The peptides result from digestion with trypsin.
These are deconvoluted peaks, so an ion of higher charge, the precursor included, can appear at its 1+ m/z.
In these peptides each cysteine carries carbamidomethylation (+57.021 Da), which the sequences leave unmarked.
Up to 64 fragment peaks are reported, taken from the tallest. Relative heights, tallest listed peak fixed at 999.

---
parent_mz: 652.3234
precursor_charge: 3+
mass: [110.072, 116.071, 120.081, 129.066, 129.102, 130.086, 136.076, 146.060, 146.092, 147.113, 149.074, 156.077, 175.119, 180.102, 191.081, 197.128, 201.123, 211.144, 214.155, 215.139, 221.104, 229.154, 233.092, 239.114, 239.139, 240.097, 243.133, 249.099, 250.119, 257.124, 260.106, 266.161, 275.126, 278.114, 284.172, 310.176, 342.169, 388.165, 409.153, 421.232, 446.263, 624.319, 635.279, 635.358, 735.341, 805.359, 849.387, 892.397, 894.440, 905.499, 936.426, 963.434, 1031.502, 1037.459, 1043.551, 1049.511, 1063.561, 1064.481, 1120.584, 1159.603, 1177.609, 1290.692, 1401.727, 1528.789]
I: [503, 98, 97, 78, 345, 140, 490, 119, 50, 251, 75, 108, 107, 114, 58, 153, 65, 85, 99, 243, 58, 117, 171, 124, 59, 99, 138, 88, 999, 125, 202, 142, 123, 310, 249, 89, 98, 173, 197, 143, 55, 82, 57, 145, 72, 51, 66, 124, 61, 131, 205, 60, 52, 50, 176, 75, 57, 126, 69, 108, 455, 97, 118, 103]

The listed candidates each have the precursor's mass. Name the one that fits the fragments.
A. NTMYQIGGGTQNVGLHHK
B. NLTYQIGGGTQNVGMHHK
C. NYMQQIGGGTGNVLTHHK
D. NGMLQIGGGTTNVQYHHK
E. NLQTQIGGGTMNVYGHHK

Best fit: C

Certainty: high, 99%
Ion assignments: 147.113: y1, 284.172: y2, 421.232: y3, 635.358: y5, 905.499: y8, 1063.561: y10, 1120.584: y11, 1177.609: y12, 1290.692: y13, 278.114: b2, 409.153: b3, 892.397: b8, 129.102: y1-H2O, 130.086: y1-NH3, 266.161: y2-H2O, 1159.603: y12-H2O, 1401.727: y14-NH3, 1528.789: y15-H2O, 260.106: b2-H2O, 250.119: a2, 197.128: internal LT-H2O, 215.139: internal LT, 221.104: internal TH-H2O, 239.114: internal TH, 257.124: internal QQ, 275.126: internal HH, 388.165: internal MQQ, 110.072: immonium H, 136.076: immonium Y